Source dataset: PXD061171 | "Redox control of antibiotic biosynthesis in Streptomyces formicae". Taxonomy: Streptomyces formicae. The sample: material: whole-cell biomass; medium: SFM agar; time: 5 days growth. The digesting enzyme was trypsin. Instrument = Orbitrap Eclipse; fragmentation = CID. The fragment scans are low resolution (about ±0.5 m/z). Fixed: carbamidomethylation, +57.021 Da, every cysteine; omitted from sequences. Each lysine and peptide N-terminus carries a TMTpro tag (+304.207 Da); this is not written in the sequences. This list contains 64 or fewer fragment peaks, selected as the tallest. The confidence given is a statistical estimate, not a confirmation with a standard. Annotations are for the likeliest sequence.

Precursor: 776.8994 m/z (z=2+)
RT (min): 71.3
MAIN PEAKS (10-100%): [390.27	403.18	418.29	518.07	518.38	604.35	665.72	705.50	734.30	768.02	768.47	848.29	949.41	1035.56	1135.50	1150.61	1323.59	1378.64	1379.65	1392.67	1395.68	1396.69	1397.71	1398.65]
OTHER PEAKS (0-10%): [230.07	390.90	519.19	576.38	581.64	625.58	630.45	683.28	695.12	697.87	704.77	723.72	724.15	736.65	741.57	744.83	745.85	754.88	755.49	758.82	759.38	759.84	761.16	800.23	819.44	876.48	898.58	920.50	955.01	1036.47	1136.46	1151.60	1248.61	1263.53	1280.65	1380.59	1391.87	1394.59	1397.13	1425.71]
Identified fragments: 403.18 y3, 518.07 y4, 734.30 y6, 848.29 y7, 949.41 y8, 1135.50 y9, 418.29 b1, 604.35 b2, 705.50 b3, 819.44 b4, 920.50 b5, 1035.56 b6, 1150.61 b7, 1263.53 b8, 1378.64 b9, 390.27 a1, 576.38 a2, 768.02 parent-H2O^2, 1036.47 b6 isotope, 1136.46 y9 isotope, 1151.60 b7 isotope, 1379.65 b9 isotope
ID: LWTNTDDLDR (prob. 99%)
Calculated mass: 1551.7854 Da | Mass error: -0.7 ppm | Bonds covered: 9 of 9 | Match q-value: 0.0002 | Taxon: Streptomyces formicae | Order taken from the database: none